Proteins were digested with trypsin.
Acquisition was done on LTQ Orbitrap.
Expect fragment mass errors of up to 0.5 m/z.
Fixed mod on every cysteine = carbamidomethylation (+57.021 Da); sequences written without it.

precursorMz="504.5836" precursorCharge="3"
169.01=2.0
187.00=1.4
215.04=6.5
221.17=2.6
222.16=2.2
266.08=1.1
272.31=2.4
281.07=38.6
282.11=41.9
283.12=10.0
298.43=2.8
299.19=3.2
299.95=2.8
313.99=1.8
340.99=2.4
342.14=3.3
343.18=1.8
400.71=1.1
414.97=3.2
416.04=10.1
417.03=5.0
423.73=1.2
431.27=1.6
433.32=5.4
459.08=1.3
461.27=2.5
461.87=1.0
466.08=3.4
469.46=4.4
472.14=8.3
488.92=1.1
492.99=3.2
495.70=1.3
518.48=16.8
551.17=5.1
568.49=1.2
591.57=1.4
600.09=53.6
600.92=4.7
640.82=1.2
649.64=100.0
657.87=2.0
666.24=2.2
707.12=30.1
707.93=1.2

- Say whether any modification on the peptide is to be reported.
  Yes, phosphorylation on S9.

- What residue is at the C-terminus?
  R = arginine.

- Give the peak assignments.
  215.04 = b2 | 272.31 = y2 | 461.27 = y7++ | 469.46 = y8-H3PO4++ | 518.48 = y8++ | 600.09 = y9++ | 649.64 = y10++ | 657.87 = y11-H3PO4++ | 666.24 = y5 | 707.12 = y11++

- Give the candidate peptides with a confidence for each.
  VDVYNRVNS(ph)IPR
ID confidence: firm, 99%

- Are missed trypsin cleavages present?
  1, after R6.